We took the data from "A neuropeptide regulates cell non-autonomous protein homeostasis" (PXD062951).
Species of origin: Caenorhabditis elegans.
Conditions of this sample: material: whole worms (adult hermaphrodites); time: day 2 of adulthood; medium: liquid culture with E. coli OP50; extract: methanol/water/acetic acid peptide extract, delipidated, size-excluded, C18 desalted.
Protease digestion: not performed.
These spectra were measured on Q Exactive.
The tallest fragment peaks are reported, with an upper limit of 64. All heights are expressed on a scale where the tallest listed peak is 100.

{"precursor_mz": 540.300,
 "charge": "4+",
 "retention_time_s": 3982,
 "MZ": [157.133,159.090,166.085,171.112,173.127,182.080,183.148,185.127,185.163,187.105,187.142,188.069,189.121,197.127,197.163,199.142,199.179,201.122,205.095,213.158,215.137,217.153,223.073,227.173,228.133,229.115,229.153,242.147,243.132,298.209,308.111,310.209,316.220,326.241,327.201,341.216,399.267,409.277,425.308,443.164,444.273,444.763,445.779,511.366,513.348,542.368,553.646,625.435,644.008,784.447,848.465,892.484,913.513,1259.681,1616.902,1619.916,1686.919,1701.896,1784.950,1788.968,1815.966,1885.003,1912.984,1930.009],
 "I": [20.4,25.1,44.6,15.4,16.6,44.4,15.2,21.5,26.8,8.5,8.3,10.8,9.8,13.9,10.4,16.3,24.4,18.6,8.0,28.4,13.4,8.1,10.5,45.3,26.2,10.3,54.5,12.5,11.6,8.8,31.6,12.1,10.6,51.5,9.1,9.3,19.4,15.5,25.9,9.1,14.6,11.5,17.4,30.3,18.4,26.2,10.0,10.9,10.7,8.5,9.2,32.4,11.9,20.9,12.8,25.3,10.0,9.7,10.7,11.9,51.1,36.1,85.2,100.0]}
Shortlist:
- VQLQREHGPLTKWIENPI (confidence 90%)
Molecular formula: C98H156N28O27
Share of listed intensity explained: 29%
Organism: Caenorhabditis elegans
Observed mass: 2157.171 Da
Residues whose order the peaks leave open: V1-Q2, Q4-T11, K12-I14, P17-I18
Annotated peaks: imm W (159.090) | b2 (228.133) | y2 (229.153) | b3 (341.216) | b16^3 (644.008) | b11 (1259.681) | b14 (1686.919) | b15 (1815.966) | b16-NH3 (1912.984) | b16 (1930.009)